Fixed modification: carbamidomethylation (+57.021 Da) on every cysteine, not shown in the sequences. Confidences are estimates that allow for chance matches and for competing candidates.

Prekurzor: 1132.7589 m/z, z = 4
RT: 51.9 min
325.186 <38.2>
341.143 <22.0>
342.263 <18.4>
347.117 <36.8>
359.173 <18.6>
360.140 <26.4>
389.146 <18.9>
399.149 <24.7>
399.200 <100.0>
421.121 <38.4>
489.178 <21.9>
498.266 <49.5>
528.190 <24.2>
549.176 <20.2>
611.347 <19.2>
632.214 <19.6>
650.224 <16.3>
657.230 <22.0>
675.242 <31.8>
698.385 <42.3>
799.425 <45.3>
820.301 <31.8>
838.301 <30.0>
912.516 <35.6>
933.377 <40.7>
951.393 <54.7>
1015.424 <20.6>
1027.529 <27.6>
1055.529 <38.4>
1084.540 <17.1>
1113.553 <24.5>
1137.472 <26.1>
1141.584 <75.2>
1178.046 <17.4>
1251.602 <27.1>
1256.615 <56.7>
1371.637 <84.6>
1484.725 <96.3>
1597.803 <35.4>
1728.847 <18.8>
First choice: GETEEEYLWCMEQTLQFEDGPLNMILDDGGDLTSLVHDK (90%)
Intensity explained: 86%; Source protein: Adenosylhomocysteinase (EmuJ_000076900, A0A087VXV3); Location: 102-140; Measured neutral mass: 4527.006 Da; Stretches of unproven order: G1-E6, C10-D19, G20-N23, H37-K39
Peak annotations:
y3	399.200
y14	1484.725
y13	1371.637
y11	1141.584
y12	1256.615
b8	951.393
y4	498.266
y7	799.425
y6	698.385
b8-H2O	933.377
internal CME	421.121
y20++	1055.529
internal PLN	325.186
internal WC	347.117
y8	912.516
y15	1597.803
b6	675.242
b7-H2O	820.301
b7	838.301
y9	1027.529
internal ETE	360.140
b9	1137.472
b4-H2O	399.149
b5-H2O	528.190
b6-H2O	657.230
internal CMEQ	549.176
y5	611.347
internal MEQ	389.146
y16	1728.847
internal LNM	359.173

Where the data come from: This one is from Echinococcus multilocularis. Recorded for this sample: material: metacestode vesicle tissue; method: nanoLC C18, Q Exactive, data-dependent label-free. The enzyme used for digestion was trypsin. The fragments were produced by HCD.